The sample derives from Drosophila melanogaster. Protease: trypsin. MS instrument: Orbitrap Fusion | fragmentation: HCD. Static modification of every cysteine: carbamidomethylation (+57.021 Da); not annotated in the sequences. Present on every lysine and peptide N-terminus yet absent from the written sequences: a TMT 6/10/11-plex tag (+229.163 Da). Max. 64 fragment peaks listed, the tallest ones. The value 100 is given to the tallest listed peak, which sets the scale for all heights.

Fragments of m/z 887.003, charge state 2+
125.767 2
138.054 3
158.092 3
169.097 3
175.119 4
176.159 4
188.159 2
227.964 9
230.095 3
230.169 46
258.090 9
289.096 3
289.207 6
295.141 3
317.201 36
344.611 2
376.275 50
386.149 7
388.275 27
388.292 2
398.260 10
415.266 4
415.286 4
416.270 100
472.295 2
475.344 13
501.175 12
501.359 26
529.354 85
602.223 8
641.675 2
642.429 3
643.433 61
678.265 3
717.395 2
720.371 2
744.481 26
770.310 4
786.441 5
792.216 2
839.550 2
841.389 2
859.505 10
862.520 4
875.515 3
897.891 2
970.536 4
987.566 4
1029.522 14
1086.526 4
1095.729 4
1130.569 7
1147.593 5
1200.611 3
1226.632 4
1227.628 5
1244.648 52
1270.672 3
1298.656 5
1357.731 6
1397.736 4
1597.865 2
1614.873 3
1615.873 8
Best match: SVIPCQDTPAVK (99%)
PTMs: only the fixed ones
Share of listed intensity explained: 87%
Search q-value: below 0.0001
Annotation:
m/z 169.097: internal PA
m/z 230.095: internal PC-CO
m/z 230.169: whole tag
m/z 258.090: internal PC
m/z 289.096: internal CQ
m/z 289.207: a1
m/z 317.201: b1
m/z 376.275: y1
m/z 386.149: internal PCQ
m/z 388.275: a2
m/z 398.260: b2-H2O
m/z 416.270: b2
m/z 475.344: y2
m/z 501.175: internal PCQD
m/z 501.359: a3
m/z 529.354: b3
m/z 602.223: internal PCQDT
m/z 643.433: y4
m/z 744.481: y5
m/z 786.441: b5
m/z 859.505: y6
m/z 970.536: y7-NH3
m/z 987.566: y7
m/z 1029.522: b7
m/z 1130.569: b8
m/z 1147.593: y8
m/z 1226.632: y9-H2O
m/z 1227.628: b9
m/z 1244.648: y9
m/z 1270.672: a10
m/z 1298.656: b10
m/z 1357.731: y10
m/z 1397.736: b11